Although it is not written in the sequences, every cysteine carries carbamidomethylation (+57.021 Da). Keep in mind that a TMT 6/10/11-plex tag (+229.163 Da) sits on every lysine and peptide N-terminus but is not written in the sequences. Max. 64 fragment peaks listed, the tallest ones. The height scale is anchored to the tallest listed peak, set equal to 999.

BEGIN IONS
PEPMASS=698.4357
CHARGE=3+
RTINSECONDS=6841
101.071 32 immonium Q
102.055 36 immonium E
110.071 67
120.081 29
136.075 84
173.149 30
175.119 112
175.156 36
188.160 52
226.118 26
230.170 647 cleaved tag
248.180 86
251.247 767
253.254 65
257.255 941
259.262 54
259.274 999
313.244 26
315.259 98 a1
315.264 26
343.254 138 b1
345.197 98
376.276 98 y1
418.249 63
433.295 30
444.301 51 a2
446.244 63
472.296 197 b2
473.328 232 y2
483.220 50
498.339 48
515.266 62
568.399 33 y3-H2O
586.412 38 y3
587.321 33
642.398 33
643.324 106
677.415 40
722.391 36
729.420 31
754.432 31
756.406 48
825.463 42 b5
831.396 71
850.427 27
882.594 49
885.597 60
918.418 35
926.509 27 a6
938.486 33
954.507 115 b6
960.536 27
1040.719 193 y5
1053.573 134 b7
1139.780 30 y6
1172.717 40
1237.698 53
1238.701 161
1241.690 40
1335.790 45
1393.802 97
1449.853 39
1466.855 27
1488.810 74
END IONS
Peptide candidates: {"IEPQQEVPKLPK": "99%"}
Calculated monoisotopic mass: 2092.2865 Da
Error: -0.6 ppm
Matched intensity: 30%
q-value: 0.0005
Source protein: Reticulon-like protein (MGAL_10B026016, A0A8B6EAE0)
Protein's organism: Mytilus galloprovincialis

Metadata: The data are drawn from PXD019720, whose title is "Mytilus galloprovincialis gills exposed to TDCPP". Sample organism: Mytilus galloprovincialis. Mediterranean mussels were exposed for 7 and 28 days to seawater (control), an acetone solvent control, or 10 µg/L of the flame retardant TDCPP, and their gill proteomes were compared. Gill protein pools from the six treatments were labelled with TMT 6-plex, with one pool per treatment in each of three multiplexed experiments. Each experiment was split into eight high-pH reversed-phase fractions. The sample: run type: fraction series; material: gills; mixed conditions: control, solvent control (acetone) and TDCPP 10 µg/L at 7 and 28 days; extract: high pH reversed-phase peptide fraction; fraction: fraction 5. The peptides result from digestion with trypsin. Tandem mass spectra were obtained on LTQ Orbitrap Elite.